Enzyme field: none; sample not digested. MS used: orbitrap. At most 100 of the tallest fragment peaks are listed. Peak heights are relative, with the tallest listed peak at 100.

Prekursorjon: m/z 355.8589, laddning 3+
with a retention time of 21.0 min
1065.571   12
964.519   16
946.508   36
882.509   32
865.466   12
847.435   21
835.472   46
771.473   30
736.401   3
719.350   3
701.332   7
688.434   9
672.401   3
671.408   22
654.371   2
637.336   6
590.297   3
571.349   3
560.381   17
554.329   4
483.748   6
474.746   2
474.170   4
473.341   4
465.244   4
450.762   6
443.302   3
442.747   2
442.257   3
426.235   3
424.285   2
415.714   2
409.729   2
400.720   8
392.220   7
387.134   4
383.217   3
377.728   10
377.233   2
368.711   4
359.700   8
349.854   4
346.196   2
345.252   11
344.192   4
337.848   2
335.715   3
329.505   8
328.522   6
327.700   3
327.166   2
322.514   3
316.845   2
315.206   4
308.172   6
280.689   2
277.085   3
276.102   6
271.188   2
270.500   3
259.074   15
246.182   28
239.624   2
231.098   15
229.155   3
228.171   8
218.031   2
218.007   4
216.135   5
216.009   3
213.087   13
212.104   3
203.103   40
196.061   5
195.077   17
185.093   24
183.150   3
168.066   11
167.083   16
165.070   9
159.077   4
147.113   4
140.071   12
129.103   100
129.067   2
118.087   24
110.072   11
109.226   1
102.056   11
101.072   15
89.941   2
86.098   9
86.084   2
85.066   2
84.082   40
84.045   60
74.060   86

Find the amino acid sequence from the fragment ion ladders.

The precursor sits at m/z 355.8589 with charge 3+, so the neutral mass is 1064.555 Da.

y-ion series, C-terminus onward, starting at 19.018 (water plus a proton):
y1 118.087: +99.069 = V
y2 246.182: +128.095 = K
y3 345.252: +99.070 = V
y4 473.341: +128.089 = K
y5 560.381: +87.040 = S
y6 688.434: +128.053 = Q
y7 835.472: +147.038 = M(+15.99)
y8 964.519: +129.047 = E
Taking the last y ion from MH+ leaves 101.04 = T

Match: TEM[+15.9949]QSKVKV, calculated mass 1064.554 Da.

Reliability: secure
Peak annotations: y1 at 118.087, y2 at 246.182, y3 at 345.252, y4 at 473.341, y5 at 560.381, y5 2+ at 280.689, y6 at 688.434, y7 at 835.472, y8 at 964.519, b2 at 231.098, b8 2+ at 474.746, y2-H2O at 228.171, y2-NH3 at 229.155, y6-NH3 at 671.408, y6-H2O 2+ at 335.715, y7-CH4SO at 771.473, y7-NH3 2+ at 409.729, y8-H2O at 946.508, b2-H2O at 213.087, a1 at 74.060, a2 at 203.103, precursor-H2O 3+ at 349.854, internal SKV at 315.206, internal QSK at 344.192, internal SKVK at 443.302, imm. E-H2O at 84.045, imm. K-NH3 at 84.082, imm. Q at 101.072, imm. E at 102.056